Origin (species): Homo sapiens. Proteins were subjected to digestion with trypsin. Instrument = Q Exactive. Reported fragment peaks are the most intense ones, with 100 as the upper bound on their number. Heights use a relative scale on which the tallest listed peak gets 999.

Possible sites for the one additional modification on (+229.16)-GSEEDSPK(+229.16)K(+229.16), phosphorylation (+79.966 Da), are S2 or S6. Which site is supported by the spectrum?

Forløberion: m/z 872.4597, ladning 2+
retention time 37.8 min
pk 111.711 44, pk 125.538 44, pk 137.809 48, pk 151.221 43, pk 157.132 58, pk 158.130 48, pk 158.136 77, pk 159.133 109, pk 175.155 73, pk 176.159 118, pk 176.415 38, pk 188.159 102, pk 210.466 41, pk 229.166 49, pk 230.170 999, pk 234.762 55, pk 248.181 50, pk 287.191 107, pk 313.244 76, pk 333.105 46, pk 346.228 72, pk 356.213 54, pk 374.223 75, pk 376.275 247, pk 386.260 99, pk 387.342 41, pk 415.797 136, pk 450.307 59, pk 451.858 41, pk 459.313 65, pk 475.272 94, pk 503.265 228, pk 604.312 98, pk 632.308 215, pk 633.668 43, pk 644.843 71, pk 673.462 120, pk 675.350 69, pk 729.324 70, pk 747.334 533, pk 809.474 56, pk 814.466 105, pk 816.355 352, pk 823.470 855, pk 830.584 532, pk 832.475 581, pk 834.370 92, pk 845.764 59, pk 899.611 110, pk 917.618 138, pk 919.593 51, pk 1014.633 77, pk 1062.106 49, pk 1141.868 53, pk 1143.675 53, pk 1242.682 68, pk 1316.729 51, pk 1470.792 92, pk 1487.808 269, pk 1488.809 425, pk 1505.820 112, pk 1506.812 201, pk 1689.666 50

Ion evidence (b3 at 503.265, b4 at 632.308 and b5 at 747.334) fits S6, not S2. The modification is assigned to S6: (+229.16)-GSEEDS(+79.97)PK(+229.16)K(+229.16).

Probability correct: 99%
What each peak is:
230.170  intact tag
287.191  b1
346.228  a2
356.213  b2-H2O
374.223  b2
376.275  y1
450.307  y4-H3PO4(2+)
475.272  a3
503.265  b3
604.312  a4
632.308  b4
729.324  b5-H2O
747.334  b5
816.355  b6-H3PO4
823.470  precursor-H3PO4(2+)
830.584  y3
899.611  y4-H3PO4
1014.633  y5-H3PO4
1143.675  y6-H3PO4